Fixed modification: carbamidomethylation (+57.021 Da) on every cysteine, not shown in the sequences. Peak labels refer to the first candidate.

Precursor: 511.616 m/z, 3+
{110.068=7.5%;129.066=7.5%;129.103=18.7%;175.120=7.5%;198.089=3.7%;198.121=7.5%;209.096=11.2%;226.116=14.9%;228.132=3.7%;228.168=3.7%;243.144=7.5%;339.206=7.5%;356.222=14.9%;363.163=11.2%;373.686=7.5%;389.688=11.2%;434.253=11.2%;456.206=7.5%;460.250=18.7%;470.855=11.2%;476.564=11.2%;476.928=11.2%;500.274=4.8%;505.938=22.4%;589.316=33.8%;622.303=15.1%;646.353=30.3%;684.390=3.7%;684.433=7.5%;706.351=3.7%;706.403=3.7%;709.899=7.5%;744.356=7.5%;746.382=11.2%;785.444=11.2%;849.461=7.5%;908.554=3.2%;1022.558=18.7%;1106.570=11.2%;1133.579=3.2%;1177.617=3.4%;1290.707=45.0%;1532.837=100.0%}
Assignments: 175.120: y1 +R; 434.253: y3 +MK; 684.390: y5 +HL; 785.444: y6 +T; 1106.570: y9 +GYT; 1177.617: y10 +A; 589.316: y10(2+); 1290.707: y11 +I; 709.899: y12(2+) +K; 243.144: b2 +NK; 356.222: b3 +I; 849.461: b8; 226.116: b2-NH3; 339.206: b3-NH3; 505.938: parent-NH3(3+); 1532.837: parent
First choice: NKIAGYTTHLMKR - very high, 99%
Elemental formula: C67H113N21O18S; Intensity explained: 54%; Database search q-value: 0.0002; Precursor neutral mass: 1531.826 Da; Order taken from the database: G5-T7, H9-L10, M11-K12

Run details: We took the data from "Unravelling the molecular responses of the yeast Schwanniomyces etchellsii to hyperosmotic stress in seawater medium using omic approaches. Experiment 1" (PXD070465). Experimental condition: organism: Schwanniomyces etchellsii; strain: CECT 11406; material: yeast cells. Digestion enzyme: trypsin. Instrument of acquisition: TripleTOF 6600+.